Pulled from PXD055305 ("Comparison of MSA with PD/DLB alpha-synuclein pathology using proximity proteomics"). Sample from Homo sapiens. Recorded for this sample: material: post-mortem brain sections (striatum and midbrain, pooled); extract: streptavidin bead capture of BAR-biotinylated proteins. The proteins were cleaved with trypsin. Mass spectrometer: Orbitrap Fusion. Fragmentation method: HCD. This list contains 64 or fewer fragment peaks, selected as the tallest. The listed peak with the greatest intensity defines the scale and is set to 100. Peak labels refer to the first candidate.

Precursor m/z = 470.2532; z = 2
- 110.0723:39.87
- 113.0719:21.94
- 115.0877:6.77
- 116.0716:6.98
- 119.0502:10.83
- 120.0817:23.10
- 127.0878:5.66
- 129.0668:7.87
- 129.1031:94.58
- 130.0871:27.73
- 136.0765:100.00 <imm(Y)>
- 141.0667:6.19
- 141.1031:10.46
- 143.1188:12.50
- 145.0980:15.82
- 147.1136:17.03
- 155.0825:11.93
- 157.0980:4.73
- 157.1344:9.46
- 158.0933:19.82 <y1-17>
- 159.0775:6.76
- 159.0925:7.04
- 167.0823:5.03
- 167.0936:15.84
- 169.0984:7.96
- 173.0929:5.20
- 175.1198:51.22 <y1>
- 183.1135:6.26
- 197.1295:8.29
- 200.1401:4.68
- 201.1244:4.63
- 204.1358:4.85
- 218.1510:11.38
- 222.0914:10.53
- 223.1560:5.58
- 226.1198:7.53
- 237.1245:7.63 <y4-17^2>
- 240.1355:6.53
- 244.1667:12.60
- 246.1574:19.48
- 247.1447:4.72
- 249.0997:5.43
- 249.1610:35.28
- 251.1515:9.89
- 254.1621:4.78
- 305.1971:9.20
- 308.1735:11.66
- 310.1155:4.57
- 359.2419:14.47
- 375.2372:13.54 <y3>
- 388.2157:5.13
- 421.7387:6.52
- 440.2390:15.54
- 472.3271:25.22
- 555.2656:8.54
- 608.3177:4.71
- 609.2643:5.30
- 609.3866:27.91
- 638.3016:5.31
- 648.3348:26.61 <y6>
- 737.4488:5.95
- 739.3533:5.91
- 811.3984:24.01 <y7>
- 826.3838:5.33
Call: KYGTDLSR, probability 30% / (cam)-LHDALDAK, probability 15% / LH(cam)DALDAK, probability 10% / LHDALD(cam)AK, probability 5%
Observed mass: 938.492 Da